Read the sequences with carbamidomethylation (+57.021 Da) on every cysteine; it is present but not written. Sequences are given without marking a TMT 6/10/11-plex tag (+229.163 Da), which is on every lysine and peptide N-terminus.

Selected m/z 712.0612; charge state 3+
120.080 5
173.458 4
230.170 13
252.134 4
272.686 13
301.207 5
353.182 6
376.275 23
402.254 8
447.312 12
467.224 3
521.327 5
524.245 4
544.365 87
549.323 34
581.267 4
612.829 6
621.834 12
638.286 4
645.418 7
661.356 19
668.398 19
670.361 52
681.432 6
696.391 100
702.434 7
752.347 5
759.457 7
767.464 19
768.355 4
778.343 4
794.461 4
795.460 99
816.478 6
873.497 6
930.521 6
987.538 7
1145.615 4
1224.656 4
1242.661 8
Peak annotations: 376.275 y1, 447.312 y2, 544.365 y3, 272.686 y3(2+), 645.418 y4, 702.434 y5, 759.457 y6, 816.478 y7, 873.497 y8, 930.521 y9, 987.538 y10, 1145.615 y12, 1242.661 y13, 621.834 y13(2+), 670.361 y14(2+), 301.207 b1, 402.254 b2, 549.323 b3, 696.391 b4, 795.460 b5, 1224.656 y13-H2O, 612.829 y13-H2O(2+), 661.356 y14-H2O(2+), 521.327 a3, 668.398 a4, 767.464 a5, 252.134 internal-PPG, 353.182 internal-PPGT, 467.224 internal-PPGTGG, 120.080 Imm-F, 230.170 intact tag
Putative peptide: ATFFVPPGTGGGGGGTPAK
Match confidence: very strong
Other contenders: none in contention
Modifications: only the fixed ones; Elemental formula: C92[13C]8H154N22[15N]2O27; Precursor error: -0.3 ppm; Intensity explained: 94%; Bond coverage: 17 of 18; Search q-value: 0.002

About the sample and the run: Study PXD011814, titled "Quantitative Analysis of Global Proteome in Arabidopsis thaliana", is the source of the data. Source species: Arabidopsis thaliana. Conditions of this sample: material: seedling. For digestion, trypsin was used. Fragment spectra were generated by HCD and measured on Q Exactive.